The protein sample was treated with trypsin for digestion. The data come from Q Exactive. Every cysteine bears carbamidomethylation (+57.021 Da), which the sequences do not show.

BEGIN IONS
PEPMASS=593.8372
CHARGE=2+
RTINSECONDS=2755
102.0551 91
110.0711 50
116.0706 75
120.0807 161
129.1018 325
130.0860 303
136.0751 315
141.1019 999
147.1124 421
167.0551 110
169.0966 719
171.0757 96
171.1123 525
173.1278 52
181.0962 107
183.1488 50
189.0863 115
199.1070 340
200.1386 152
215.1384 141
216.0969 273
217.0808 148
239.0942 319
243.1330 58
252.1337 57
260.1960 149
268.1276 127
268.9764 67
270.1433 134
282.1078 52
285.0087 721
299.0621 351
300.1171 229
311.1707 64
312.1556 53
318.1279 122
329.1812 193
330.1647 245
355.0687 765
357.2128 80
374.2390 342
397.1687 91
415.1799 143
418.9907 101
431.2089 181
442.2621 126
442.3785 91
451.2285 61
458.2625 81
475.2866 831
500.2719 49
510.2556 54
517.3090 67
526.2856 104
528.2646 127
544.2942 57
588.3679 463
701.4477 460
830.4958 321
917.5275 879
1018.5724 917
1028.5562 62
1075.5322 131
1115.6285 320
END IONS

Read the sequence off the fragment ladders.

From precursor m/z 593.8372 and charge 2+, the neutral mass comes to 1185.660 Da.

From a start of water plus a proton (19.018), the y ions read from the C-terminal end:
y1 147.1124: +128.0946 = K
y2 260.1960: +113.0836 = L/I
y3 374.2390: +114.0430 = N
y4 475.2866: +101.0476 = T
y5 588.3679: +113.0813 = L/I
y6 701.4477: +113.0798 = L/I
y7 830.4958: +129.0481 = E
y8 917.5275: +87.0317 = S
y9 1018.5724: +101.0449 = T
y10 1115.6285: +97.0561 = P
Delta mass, final y ion to intact peptide (MH+): 71.04 = A

The b series goes from the N-terminus, and its starting value is a proton (1.007):
b2 169.0966: +168.0893 = tentatively A + P, order unknown
b3 270.1433: +101.0467 = T

Peptide matched to the spectrum: APTSELITNIK, computed mass 1185.661 Da. The steps do not tell L from I, so the letters chosen there are not shown by the ladders.

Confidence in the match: 0.99
Ion assignments: y1 at 147.1124, y2 at 260.1960, y3 at 374.2390, y4 at 475.2866, y5 at 588.3679, y6 at 701.4477, y7 at 830.4958, y8 at 917.5275, y9 at 1018.5724, y10 at 1115.6285, b2 at 169.0966, b3 at 270.1433, y1-H2O at 129.1018, y1-NH3 at 130.0860, y3-NH3 at 357.2128, y4-NH3 at 458.2625, b3-H2O at 252.1337, a2 at 141.1019, int. TS-H2O at 171.0757, int. PT-CO at 171.1123, int. PT-H2O at 181.0962, int. TS at 189.0863, int. PT at 199.1070, int. IT at 215.1384, int. TN at 216.0969, int. SE at 217.0808, int. EL at 243.1330, int. TSE-H2O at 300.1171, int. ITN-H2O at 311.1707, int. SEL-H2O at 312.1556, int. TSE at 318.1279, int. ITN at 329.1812, int. SEL at 330.1647, int. PTSE at 415.1799, int. TSEL at 431.2089, int. LITN at 442.2621, int. PTSEL at 528.2646, Imm-E at 102.0551